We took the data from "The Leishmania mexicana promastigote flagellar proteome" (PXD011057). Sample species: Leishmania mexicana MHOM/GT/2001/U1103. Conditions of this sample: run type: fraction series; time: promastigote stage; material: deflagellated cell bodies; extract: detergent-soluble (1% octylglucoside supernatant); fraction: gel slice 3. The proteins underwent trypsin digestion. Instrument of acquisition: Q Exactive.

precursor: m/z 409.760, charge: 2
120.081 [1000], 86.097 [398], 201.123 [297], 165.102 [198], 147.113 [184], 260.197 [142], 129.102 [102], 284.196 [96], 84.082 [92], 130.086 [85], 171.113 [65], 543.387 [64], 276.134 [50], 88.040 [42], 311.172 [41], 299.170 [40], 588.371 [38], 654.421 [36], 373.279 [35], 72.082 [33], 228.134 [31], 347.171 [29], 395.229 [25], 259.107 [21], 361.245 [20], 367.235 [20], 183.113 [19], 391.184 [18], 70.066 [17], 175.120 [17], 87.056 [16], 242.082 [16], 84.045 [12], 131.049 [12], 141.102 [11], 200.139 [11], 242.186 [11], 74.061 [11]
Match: FQAVILK (confident, 99%)
Modifications: none | Molecular formula: C40H67N9O9 | Share of listed intensity explained: 74% | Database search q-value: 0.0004 | Protein: arginine--tRNA ligase (LMXM_27_1310, E9AZ37) | Residues: 621-627 | Observed mass: 817.505 Da | Order taken from the database: F1-Q2
Assigned peaks: {"immonium V": 72.082, "immonium Q-NH3": 84.045, "immonium K-NH3": 84.082, "immonium L/I": 86.097, "immonium F": 120.081, "y1-H2O": 129.102, "y1-NH3": 130.086, "y1": 147.113, "int(AV)": 171.113, "y2-H2O": 242.186, "b2-NH3": 259.107, "y2": 260.197, "b2": 276.134, "int(AVI)": 284.196, "int(QAV)": 299.170, "b3": 347.171, "y3": 373.279, "y5": 543.387, "y6-NH3": 654.421}